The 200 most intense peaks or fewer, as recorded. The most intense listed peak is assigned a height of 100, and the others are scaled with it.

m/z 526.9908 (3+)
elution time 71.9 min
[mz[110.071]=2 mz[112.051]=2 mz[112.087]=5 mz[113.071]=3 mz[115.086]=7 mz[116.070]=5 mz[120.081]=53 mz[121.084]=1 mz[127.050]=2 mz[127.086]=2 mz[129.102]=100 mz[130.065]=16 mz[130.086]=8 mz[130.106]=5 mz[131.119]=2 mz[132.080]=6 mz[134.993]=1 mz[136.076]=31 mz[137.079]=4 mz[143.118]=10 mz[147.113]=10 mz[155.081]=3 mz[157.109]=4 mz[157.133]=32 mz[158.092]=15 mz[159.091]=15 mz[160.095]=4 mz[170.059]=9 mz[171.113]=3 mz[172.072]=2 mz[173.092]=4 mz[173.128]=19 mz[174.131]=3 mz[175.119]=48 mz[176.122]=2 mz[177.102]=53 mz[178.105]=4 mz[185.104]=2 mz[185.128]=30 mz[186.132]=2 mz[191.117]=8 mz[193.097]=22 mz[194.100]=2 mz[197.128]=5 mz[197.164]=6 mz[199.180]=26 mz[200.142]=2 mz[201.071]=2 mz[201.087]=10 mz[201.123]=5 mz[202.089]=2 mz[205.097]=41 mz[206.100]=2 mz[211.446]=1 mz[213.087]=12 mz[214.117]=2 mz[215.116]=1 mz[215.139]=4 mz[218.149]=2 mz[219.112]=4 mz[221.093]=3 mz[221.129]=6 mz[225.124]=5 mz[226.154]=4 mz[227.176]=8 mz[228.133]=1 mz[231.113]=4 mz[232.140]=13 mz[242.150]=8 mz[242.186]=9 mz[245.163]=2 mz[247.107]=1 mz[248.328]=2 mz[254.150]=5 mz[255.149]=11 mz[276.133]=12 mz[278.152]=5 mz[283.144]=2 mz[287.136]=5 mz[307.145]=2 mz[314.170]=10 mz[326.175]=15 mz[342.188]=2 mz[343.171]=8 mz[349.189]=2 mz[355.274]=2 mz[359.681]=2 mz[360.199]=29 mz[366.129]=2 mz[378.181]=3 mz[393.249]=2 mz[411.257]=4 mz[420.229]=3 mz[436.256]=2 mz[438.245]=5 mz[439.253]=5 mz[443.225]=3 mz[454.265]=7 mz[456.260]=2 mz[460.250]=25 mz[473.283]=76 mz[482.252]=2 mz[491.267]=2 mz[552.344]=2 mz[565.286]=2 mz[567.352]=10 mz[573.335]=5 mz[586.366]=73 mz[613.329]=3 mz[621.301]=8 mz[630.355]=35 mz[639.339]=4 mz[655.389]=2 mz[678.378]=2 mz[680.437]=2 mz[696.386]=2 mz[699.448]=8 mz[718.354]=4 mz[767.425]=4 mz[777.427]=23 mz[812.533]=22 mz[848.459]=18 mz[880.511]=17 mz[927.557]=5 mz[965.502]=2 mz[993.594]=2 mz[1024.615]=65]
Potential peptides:
* IAELKPDLIIIQGR [99%]
Molecular formula: C72H127N19O20
Calculated monoisotopic mass: 1577.9505 Da
Precursor error: +0.1 ppm
Explained intensity: 37%
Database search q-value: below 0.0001
From protein: Uncharacterized protein (BG04_119, A0A0B6AH71)
Taxon: Priestia megaterium
Neutral mass: 1577.951 Da
Fragment assignments:
| m/z | ion |
|---|---|
| 112.087 | imm. R-NH3 |
| 157.109 | y1-H2O |
| 157.133 | a2 |
| 158.092 | y1-NH3 |
| 175.119 | y1 |
| 176.122 | y1 isotope |
| 185.128 | b2 |
| 186.132 | b2 isotope |
| 215.116 | y2-NH3 |
| 232.140 | y2 |
| 314.170 | b3 |
| 342.188 | y3-H2O |
| 343.171 | y3-NH3 |
| 360.199 | y3 |
| 439.253 | internal PDLI |
| 454.265 | internal LKPD |
| 456.260 | y4-NH3 |
| 473.283 | y4 |
| 586.366 | y5 |
| 699.448 | y6 |
| 767.425 | b7 |
| 812.533 | y7 |
| 880.511 | b8 |
| 927.557 | y8 |
| 993.594 | b9 |
| 1024.615 | y9 |
Probably mixed in: GFAFGIGVER/2 at m/z 526.78, with b2 205.097, b3 276.133, y4 460.250, y5 573.335, y6 630.355, y7 777.427, y8 848.459

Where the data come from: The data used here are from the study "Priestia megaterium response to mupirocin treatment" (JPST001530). The sample analysed here came from Priestia megaterium NBRC 15308 = ATCC 14581. Sample conditions: strain: NBRC 15308 (ATCC 14581). enzyme=trypsin. The measurements were made on Q Exactive.